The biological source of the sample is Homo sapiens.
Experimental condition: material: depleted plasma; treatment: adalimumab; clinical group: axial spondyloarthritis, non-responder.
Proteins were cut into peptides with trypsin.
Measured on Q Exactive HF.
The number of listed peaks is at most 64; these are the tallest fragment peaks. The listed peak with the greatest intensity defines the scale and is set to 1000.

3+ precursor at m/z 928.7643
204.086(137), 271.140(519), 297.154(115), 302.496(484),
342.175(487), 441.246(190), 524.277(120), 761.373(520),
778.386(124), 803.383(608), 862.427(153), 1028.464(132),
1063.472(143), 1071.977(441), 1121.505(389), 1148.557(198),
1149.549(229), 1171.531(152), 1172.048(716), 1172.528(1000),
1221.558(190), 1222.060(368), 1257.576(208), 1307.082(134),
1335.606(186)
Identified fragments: 761.373 y6; 862.427 y7; 1149.549 y10; 1335.606 y11; 1028.464 y17(2+); 1071.977 y18(2+); 1121.505 y19(2+); 1172.048 y20(2+); 1221.558 y21(2+); 271.140 b3; 342.175 b4; 441.246 b5; 1063.472 y18-NH3(2+); 524.277 b6-H2O; 1222.060 y21(2+) iso1
Putative peptide: GNVAVTVSGHTC(+57.02)QHWSAQ(+0.98)TPHTHNR via the M+1 peak
Probability correct: 0.55
Not ruled out: GNVAVTVSGHTC(+57.02)Q(+0.98)HWSAQTPHTHNR via the M+1 peak [0.30]
From protein: Plasminogen (PLG, P00747); Protein's organism: Homo sapiens; Measured neutral mass: 2783.271 Da (M+1 peak)